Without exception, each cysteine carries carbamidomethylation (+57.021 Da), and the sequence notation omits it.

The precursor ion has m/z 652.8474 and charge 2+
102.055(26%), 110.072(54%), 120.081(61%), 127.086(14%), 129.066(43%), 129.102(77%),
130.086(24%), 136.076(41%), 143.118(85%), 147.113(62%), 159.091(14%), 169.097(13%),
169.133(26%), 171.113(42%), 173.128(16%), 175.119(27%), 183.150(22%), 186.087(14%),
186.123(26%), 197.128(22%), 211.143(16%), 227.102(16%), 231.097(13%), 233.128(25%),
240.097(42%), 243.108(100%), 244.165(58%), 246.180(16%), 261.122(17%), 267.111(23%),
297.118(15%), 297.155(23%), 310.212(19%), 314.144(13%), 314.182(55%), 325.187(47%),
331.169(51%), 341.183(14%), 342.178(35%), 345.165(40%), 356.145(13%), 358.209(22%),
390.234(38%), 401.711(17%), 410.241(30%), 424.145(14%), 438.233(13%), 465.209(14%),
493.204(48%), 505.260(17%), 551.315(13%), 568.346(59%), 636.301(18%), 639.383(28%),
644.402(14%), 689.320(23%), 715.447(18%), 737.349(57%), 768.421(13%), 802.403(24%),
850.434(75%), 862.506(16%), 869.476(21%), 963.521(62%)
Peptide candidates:
#1 AGNVLLTMDGSVK - almost certain
PTMs: none
Precursor error: -0.3 ppm
Explained intensity: 38%
From protein: Protein kinase domain-containing protein (DPMN_067471, A0A9D4BTK8)
Neutral mass: 1303.680 Da
Annotation: 129.066 [b2], 129.102 [y1-H2O], 130.086 [y1-NH3], 147.113 [y1], 243.108 [b3], 246.180 [y2], 314.182 [a4], 342.178 [b4], 390.234 [y4], 438.233 [b5-NH3], 505.260 [y5], 551.315 [b6-NH3], 568.346 [b6], 636.301 [y6], 737.349 [y7], 850.434 [y8], 963.521 [y9]

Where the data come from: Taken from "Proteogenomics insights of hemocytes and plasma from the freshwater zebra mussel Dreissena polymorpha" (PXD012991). The analysed material came from Dreissena polymorpha. Digestion protease: trypsin. Instrument: Q Exactive.